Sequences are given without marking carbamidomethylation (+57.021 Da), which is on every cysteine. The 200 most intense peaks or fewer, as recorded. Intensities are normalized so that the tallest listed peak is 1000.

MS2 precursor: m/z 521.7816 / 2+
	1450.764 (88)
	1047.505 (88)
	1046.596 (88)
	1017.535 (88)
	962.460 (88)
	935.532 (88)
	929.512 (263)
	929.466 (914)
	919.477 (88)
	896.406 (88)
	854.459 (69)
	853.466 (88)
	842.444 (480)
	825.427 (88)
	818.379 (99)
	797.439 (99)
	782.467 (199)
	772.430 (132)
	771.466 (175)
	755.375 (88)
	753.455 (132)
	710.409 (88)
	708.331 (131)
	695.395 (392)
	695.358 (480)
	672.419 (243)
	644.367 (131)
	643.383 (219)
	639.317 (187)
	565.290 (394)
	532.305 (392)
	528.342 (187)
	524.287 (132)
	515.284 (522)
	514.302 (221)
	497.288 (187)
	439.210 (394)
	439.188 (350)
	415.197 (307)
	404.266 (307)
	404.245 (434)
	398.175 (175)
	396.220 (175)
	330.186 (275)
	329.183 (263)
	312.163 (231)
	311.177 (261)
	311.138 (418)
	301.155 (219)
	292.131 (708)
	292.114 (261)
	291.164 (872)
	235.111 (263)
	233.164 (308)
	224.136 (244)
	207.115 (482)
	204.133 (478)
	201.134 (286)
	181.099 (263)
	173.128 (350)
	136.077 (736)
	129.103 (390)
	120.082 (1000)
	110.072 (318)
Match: LSFYQLSGK
Certainty: 99%
PTMs: none
Chemical formula: C49H75N11O14
Calculated monoisotopic mass: 1041.5495 Da
Explained intensity: 39%
Bonds covered: 7 of 8
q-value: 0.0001
From protein: Intraflagellar transport protein 122 homolog (Ift122, Q6NWV3)
Position in protein: 204-212
Taxon: Mus musculus
Peak annotations: 204.133 (y2) | 291.164 (y3) | 404.245 (y4) | 532.305 (y5) | 695.358 (y6) | 842.444 (y7) | 929.466 (y8) | 639.317 (b5) | 514.302 (y5-H2O) | 515.284 (y5-NH3) | 173.128 (a2) | 120.082 (immonium F) | 136.077 (immonium Y)

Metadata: The sample comes from Mus musculus. The sample: material: testis; genotype: PRSS37-EGFP knock-in heterozygous; extract: anti-GFP immunoprecipitation. Enzymatic digestion was performed using trypsin. Instrument = TripleTOF 5600.